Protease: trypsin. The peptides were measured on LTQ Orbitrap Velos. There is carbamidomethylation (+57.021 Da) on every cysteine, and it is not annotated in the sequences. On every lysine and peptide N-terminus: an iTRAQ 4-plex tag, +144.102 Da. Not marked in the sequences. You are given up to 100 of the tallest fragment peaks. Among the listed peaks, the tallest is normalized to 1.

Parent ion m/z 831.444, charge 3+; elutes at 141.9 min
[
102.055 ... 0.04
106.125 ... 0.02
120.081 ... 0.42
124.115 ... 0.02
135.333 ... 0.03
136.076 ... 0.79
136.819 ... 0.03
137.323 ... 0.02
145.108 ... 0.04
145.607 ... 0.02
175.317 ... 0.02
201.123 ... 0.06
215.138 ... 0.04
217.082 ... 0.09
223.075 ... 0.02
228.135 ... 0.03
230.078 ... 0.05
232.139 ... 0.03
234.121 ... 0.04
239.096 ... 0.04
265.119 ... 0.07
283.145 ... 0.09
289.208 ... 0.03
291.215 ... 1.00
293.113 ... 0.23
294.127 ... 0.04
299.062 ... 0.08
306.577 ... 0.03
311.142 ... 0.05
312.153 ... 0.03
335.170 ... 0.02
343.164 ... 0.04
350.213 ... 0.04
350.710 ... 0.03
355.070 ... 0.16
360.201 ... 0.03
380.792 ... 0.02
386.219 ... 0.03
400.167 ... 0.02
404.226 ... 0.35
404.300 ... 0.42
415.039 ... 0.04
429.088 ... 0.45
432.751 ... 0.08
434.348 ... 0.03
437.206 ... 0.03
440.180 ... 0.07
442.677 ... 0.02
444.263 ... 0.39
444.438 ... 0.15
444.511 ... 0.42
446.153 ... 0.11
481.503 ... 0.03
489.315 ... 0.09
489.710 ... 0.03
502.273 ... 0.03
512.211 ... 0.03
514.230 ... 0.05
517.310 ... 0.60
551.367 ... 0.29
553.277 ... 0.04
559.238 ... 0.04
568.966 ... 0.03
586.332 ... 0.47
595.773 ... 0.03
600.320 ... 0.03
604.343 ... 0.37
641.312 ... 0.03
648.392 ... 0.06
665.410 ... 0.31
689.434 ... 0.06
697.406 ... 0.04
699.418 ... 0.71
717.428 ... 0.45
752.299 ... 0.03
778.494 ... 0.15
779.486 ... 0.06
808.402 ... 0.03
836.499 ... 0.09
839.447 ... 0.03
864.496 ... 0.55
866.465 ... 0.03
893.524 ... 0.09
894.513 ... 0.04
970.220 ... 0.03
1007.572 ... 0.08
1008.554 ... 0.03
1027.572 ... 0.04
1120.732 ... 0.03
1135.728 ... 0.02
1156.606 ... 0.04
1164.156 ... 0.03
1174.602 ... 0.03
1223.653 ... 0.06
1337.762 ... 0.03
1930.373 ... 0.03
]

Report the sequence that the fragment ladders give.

The precursor at m/z 831.444, charge 3+, has a neutral mass of 2491.310 Da.

y ions: C-terminus first, starting mass water plus a proton (19.018):
y1 291.215: +272.197 = K(+144.10)
y2 404.300: +113.085 = L/I
y3 551.367: +147.067 = F
y4 665.410: +114.043 = N
y5 778.494: +113.084 = L/I
y6 893.524: +115.030 = D
y7 1007.572: +114.048 = N
MH+ exceeds the last y ion by 1484.75, corresponding to residues not identified by this step

The b series goes from the N-terminus, and its starting value is a proton (1.007):
b1 232.139: +231.132 = S with the terminal +144.10
b3 404.226: +172.087 = a gap that fits A + T (order open)
b4 517.310: +113.084 = L/I
b5 604.343: +87.033 = S
b6 717.428: +113.085 = L/I
b7 864.496: +147.068 = F
b9 1156.606: +292.110 = a gap that fits E + Y (order open)

The complement of y 1007.572 lies 329.15 from b 1156.606: residues not identified by this step

These singly charged ions give only part of the sequence: S(172.087 Da)LSLF(292.110 Da)(329.15 Da)NDLNFLK. Each L may be isoleucine.

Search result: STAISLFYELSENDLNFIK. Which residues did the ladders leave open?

The gap of 172.087 is TA, calculated 172.085.
The gap of 292.110 is YE, calculated 292.106.
The gap of 329.15 is LSE, calculated 329.159.
Its calculated mass is 2491.309 Da, and the precursor gives 2491.310.

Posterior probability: 99%
Annotation: y1 (291.215), imm. Y (136.076), b6-H2O (699.418), b4 (517.310), b7 (864.496), b5-H2O (586.332), b6 (717.428), y2 (404.300), imm. F (120.081), b5 (604.343), b3 (404.226), y4 (665.410), y3 (551.367), internal-YE (293.113), y5 (778.494), internal-SEND (446.153), internal-FY-CO (283.145), y6 (893.524), a4 (489.315), internal-SE (217.082), a7 (836.499), y7 (1007.572), internal-FYE (440.180), internal-YE-CO (265.119), internal-IS (201.123), a6 (689.434), y4-NH3 (648.392), internal-ND (230.078), internal-FY (311.142), b9 (1156.606), internal-NDL (343.164), cleaved tag (145.108), imm. E (102.055), b3-H2O (386.219), internal-LN (228.135), b1 (232.139)